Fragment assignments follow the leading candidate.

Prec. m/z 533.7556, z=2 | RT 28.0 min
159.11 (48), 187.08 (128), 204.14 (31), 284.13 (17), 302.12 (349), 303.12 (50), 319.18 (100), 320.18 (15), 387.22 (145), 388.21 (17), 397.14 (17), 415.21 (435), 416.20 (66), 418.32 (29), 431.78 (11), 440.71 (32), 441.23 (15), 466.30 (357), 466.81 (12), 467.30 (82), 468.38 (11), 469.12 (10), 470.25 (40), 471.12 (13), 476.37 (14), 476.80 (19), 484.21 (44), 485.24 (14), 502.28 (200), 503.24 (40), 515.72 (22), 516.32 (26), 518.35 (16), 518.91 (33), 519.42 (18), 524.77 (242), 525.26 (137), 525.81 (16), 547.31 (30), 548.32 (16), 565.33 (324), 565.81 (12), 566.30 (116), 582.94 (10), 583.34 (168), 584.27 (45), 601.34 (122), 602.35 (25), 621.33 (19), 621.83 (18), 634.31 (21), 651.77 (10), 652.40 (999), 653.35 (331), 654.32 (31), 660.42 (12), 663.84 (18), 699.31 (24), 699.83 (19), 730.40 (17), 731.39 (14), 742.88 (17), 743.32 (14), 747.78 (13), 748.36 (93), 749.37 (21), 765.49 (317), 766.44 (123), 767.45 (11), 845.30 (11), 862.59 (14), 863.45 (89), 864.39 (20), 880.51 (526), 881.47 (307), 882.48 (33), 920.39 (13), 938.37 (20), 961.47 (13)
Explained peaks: a2 = 159.11 | b2 = 187.08 | y2 = 204.14 | b3 = 302.12 | y3 = 319.18 | a4 = 387.22 | b4 = 415.21 | b4 iso1 = 416.20 | y8++ = 440.71 | y4 = 466.30 | b5-H2O = 484.21 | b5-H2O iso1 = 485.24 | b5 = 502.28 | b5 iso1 = 503.24 | precursor-H2O++ = 524.77 | y5-H2O = 547.31 | y5 = 565.33 | b6-H2O = 583.34 | b6-H2O iso1 = 584.27 | b6 = 601.34 | b6 iso1 = 602.35 | y6-H2O = 634.31 | y6 = 652.40 | y6 iso1 = 653.35 | b7 = 748.36 | b7 iso1 = 749.37 | y7 = 765.49 | y7 iso1 = 766.44 | b8 = 863.45 | b8 iso1 = 864.39 | y8 = 880.51 | y8 iso1 = 881.47
Putative peptide: DADLSVFDGK (99%)
PTMs: none; Elemental formula: C46H71N11O18; Calculated mass: 1065.4979 Da; Mass error: -1.1 ppm; Share of listed intensity explained: 84%; Bonds covered: 7 of 9; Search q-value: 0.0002; Neutral mass: 1065.497 Da

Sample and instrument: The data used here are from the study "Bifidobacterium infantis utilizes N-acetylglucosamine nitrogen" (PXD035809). Species listed for the study: Bifidobacterium longum subsp. infantis and Bifidobacterium longum subsp. infantis ATCC 15697 = JCM 1222 = DSM 20088. Sample details: strain: ATCC 15697 (UMA 272); material: cells; medium: modified MRS with L-cysteine 0.03% only; time: mid-exponential phase. The sample was digested using trypsin. Acquisition instrument: Orbitrap Fusion. Expect fragment mass errors of up to 0.5 m/z.